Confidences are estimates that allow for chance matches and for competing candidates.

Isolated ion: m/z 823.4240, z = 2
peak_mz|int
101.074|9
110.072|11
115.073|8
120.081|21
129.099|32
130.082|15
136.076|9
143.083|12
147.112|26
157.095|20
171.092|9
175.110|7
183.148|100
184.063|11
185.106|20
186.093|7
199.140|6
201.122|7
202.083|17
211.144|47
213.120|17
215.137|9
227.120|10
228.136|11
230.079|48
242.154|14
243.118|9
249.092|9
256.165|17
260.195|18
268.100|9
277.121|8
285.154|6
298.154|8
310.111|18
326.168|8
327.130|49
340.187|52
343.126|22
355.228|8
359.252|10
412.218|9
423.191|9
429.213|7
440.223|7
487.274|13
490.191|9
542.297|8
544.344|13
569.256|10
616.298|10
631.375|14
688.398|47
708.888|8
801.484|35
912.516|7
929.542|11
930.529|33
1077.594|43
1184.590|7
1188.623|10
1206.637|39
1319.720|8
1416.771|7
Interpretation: NDPIEFELGSGQVIK, probability 99%
Modifications: none
Calculated monoisotopic mass: 1644.8359 Da
Explained intensity: 62%
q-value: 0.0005
Marked peaks: 183.15 -> int(PI-CO) | 340.19 -> int(PIE) | 327.13 -> b3 | 230.08 -> b2 | 688.40 -> y7 | 211.14 -> int(PI) | 1077.59 -> y10 | 1206.64 -> y11 | 801.48 -> y8 | 930.53 -> y9 | 147.11 -> y1 | 120.08 -> imm F | 260.20 -> y2 | 202.08 -> a2 | 631.38 -> y6 | 544.34 -> y5 | 228.14 -> int(QV) | 616.30 -> int(PIEFE) | 1188.62 -> y11-H2O | 569.26 -> b5 | 423.19 -> b4-NH3 | 708.89 -> y13++ | 326.17 -> int(DPI) | 1319.72 -> y12 | 912.52 -> y9-H2O | 1416.77 -> y13 | 285.15 -> int(GQV)

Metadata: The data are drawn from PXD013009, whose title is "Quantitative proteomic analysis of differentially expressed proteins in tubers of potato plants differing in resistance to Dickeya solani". Sample origin: Solanum tuberosum. Recorded for this sample: material: tuber tissue. Peptides were produced with trypsin as the protease. Spectrometer: Q Exactive.